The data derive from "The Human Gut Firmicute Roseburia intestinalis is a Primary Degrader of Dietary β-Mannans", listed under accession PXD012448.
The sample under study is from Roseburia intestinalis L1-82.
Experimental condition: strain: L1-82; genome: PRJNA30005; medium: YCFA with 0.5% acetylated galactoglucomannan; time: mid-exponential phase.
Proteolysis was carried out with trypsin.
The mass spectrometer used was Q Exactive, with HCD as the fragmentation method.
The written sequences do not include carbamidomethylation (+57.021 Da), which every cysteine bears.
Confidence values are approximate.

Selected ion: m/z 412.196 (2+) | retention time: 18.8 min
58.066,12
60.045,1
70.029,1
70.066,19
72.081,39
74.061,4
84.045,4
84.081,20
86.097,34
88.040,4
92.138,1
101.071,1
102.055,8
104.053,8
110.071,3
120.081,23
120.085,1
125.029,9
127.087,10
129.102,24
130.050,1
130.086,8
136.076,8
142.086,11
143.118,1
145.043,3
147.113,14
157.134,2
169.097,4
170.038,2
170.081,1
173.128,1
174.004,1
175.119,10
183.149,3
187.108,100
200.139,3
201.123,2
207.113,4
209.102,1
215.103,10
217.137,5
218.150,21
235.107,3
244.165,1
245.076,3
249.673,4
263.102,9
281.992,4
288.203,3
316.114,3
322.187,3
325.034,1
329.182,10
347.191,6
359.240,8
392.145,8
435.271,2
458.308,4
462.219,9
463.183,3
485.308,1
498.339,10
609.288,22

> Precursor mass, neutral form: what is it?
Neutral mass: 822.377 Da; formula: (m/z − 1.00728) × 2.

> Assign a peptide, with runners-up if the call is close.
1) DVFDEAK (confidence 98%)

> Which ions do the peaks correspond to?
imm. V 72.081 | imm. E-H2O 84.045 | imm. K-NH3 84.081 | a1 88.040 | imm. E 102.055 | imm. F 120.081 | y1-H2O 129.102 | y1-NH3 130.086 | y1 147.113 | a2 187.108 | y2-H2O 200.139 | y2-NH3 201.123 | b2 215.103 | y2 218.150 | int FD-CO 235.107 | int DE 245.076 | int FD 263.102 | int DEA 316.114 | y3-H2O 329.182 | y3 347.191 | int FDE 392.145 | y4 462.219 | int FDEA 463.183 | y5 609.288